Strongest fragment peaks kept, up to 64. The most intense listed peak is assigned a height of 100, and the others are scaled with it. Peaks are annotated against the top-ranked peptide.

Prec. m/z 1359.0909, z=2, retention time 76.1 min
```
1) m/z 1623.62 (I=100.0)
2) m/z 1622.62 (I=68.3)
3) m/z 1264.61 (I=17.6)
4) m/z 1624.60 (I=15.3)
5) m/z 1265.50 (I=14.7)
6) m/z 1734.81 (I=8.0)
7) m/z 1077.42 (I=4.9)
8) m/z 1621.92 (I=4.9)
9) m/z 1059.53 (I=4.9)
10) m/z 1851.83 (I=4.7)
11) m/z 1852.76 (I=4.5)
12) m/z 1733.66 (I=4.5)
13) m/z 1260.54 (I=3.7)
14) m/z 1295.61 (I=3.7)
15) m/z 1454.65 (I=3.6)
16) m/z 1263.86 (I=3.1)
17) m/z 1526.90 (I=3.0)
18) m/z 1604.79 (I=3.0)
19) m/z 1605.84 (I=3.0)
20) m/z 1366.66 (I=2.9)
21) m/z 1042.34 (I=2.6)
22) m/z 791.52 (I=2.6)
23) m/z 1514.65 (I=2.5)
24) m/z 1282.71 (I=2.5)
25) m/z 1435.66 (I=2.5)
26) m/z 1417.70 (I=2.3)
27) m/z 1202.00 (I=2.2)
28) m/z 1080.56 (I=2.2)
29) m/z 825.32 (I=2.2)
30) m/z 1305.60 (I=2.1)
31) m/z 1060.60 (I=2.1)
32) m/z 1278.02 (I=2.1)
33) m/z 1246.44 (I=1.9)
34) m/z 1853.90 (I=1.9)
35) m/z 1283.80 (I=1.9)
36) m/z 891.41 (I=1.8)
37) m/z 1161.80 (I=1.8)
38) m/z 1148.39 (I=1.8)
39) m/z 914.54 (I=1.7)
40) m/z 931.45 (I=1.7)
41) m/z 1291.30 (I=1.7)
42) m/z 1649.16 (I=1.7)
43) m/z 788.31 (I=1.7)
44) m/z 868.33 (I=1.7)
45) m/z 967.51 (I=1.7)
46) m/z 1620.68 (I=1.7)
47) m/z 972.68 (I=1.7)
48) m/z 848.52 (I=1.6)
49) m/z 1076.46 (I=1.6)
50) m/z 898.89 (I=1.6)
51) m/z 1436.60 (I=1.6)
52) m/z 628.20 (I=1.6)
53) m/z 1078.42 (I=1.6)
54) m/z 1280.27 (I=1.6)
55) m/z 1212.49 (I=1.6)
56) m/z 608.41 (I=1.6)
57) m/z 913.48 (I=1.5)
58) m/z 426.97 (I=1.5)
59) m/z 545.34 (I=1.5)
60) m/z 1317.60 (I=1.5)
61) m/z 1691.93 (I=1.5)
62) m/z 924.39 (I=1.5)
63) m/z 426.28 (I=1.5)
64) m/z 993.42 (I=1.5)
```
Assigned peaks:
791.52	y6
1080.56	y9 +SSD
1264.61	y11 +PS
1622.62	y14 +PC[Carbamidomethyl]T
1851.83	y16 +TQ
1604.79	y14-H2O
1733.66	y15-NH3
1077.42	b11-H2O
1435.66	b14-H2O
1265.50	y11 M+1
1852.76	y16 M+1
Top hit: SSSSVTTSETQPC[Carbamidomethyl]TPSSSDYSDLQR[Label:13C(6)15N(4)]
Estimated confidence: 0.90
Modifications: carbamidomethylation on C13 and a heavy SILAC label on R25
Mass error: +1.0 ppm
Explained intensity: 36%
Protein: Vasodilator-stimulated phosphoprotein (VASP, P50552)
Organism: Homo sapiens
Observed mass: 2716.167 Da
Order not shown by the fragments: S1-E9, T10-Q11, P12-T14, P15-S16, S17-D19, Y20-R25

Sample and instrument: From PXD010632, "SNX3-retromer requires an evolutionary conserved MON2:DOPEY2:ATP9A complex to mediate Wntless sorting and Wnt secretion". Sample organism: Homo sapiens. Sample conditions: strain: RPE-1; material: cell lysate; extract: GFP nanotrap immunoprecipitation; silac channels: GFP (light), GFP-SNX3 (medium), GFP-SNX12 (heavy). The digest was prepared with trypsin. Tandem mass spectra were obtained on LTQ Orbitrap Velos by means of CID fragmentation. Fragments were measured at unit resolution, so match them within 0.5 m/z.